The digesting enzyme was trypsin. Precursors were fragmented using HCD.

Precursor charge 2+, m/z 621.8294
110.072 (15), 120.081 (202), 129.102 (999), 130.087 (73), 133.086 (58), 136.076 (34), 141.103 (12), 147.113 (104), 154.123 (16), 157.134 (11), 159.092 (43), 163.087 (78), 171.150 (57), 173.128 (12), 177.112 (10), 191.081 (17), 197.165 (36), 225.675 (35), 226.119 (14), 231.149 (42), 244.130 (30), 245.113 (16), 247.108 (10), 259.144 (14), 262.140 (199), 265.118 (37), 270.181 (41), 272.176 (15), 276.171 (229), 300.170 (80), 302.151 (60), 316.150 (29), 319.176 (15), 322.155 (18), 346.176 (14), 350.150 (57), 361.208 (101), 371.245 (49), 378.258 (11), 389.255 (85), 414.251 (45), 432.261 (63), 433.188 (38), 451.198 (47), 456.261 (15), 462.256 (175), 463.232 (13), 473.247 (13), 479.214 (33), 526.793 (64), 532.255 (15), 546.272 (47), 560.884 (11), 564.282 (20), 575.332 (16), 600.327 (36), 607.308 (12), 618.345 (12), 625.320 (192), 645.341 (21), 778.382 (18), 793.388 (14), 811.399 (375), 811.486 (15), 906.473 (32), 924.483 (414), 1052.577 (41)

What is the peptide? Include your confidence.
(+43.01)-FKLWYTVDK
Probability correct: 0.90

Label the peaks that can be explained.
y1-H2O at 129.102; y7 at 924.483; y6 at 811.399; immonium F at 120.081; y2 at 262.140; y5 at 625.320; y4 at 462.256; y1 at 147.113; y3 at 361.208; int(LW) at 300.170; a1 at 163.087; y1-NH3 at 130.087; y8²⁺ at 526.793; b3 at 432.261; b2-NH3 at 302.151; int(WY) at 350.150; int(WYT) at 451.198; b3-H2O at 414.251; immonium W at 159.092; y8 at 1052.577; int(WYT-H2O) at 433.188; int(YT) at 265.118; b4-H2O at 600.327; immonium Y at 136.076; int(YTVD) at 479.214; y7-H2O at 906.473; y2-H2O at 244.130; int(TVD) at 316.150; int(LWYT) at 564.282; int(WY-CO) at 322.155; b1 at 191.081; y2-NH3 at 245.113; b2 at 319.176; int(LW-CO) at 272.176; y6-H2O at 793.388; int(LWY) at 463.232; y5-H2O at 607.308; b4 at 618.345; int(YT-H2O) at 247.108

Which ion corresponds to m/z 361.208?
m/z 361.208 is assigned as y3, that is, the last 3 residues (VDK), charge 1+.

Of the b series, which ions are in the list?
b1, b2, b3 and b4.

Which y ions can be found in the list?
y1, y2, y3, y4, y5, y6, y7 and y8.

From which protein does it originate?
NADH-cytochrome b5 reductase 3 (Cyb5r3, Q9DCN2), residues 233 to 241.